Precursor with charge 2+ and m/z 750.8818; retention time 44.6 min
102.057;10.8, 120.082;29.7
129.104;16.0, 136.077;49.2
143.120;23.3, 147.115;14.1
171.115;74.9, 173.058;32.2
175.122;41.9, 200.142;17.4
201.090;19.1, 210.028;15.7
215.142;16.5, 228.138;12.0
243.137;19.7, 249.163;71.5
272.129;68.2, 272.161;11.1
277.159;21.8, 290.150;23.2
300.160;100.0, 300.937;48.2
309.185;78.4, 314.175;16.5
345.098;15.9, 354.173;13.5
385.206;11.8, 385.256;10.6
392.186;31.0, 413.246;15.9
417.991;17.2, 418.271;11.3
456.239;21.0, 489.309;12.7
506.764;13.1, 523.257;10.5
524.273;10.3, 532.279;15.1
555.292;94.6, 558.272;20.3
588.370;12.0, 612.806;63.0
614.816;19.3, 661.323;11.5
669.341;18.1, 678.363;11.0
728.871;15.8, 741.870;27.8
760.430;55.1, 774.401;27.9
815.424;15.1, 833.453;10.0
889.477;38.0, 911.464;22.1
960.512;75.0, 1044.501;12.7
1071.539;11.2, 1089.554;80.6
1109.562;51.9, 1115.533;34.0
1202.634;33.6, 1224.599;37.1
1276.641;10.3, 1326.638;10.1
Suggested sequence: YIDPTHLELEDR (prob. 0.99)
Modified residues: none
Monoisotopic mass: 1499.7256 Da
Mass error: +15.6 ppm
Matched intensity: 36%
Backbone bonds with an ion: 10 of 11
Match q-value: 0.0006
Specificity: one end was not made by the enzyme
Order not shown by the fragments: L9-E10
Assignments:
102.057  immonium E
136.077  immonium Y
175.122  y1+
249.163  a2+
277.159  b2+
290.150  y2+
392.186  b3+
456.239  y7++
506.764  y8++
532.279  y4+
555.292  y9++
612.806  y10++
661.323  y5+
669.341  y11++
741.870  parent-H2O++
774.401  y6+
911.464  y7+
1109.562  y9+
1224.599  y10+
1326.638  b11+

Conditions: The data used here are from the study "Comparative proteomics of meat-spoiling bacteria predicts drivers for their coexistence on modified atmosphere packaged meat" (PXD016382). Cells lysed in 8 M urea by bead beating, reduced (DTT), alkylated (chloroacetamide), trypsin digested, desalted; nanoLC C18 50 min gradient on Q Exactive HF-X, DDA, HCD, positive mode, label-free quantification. Proteolysis: trypsin. Tandem mass spectra were obtained on Q Exactive HF-X by means of HCD fragmentation.